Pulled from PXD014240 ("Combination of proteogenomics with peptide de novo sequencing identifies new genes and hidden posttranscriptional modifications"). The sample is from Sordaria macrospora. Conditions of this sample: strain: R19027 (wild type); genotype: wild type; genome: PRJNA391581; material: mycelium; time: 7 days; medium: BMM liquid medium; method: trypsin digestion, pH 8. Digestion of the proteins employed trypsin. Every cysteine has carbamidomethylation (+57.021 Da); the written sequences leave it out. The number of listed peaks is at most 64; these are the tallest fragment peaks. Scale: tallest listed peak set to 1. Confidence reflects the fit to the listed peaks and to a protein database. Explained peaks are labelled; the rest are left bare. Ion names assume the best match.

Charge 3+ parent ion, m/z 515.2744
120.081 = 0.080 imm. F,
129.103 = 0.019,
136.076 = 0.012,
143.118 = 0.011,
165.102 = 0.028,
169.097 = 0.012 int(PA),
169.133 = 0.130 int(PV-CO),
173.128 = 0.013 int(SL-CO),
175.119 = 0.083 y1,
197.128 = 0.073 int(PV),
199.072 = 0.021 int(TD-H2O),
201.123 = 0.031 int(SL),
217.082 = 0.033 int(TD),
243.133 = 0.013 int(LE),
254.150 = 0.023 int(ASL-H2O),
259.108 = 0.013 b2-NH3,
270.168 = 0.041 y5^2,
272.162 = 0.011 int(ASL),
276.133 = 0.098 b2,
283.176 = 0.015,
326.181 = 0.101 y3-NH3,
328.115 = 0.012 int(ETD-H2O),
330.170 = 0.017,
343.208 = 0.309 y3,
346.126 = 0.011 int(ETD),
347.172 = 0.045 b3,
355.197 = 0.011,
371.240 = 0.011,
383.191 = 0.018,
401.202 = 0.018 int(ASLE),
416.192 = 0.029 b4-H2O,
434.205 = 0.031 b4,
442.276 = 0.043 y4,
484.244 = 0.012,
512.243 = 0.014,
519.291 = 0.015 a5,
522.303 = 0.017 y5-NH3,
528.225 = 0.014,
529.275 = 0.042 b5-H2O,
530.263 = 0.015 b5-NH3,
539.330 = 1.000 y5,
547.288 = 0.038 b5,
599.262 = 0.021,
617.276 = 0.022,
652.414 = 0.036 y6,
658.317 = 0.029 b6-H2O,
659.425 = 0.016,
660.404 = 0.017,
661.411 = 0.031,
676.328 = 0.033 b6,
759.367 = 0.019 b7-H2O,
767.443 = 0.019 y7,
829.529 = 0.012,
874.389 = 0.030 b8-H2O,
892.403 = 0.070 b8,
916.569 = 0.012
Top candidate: FQASLETDIPVPAR
Assignment confidence: 99%
PTMs: none
Theoretical neutral mass: 1542.8042 Da
Backbone bonds with an ion: 11 of 13
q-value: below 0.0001
Protein match: Uncharacterized protein (SMACR_00179, A0A8S9A734)
Observed mass: 1542.801 Da
Stretches of unproven order: F1-Q2, P12-A13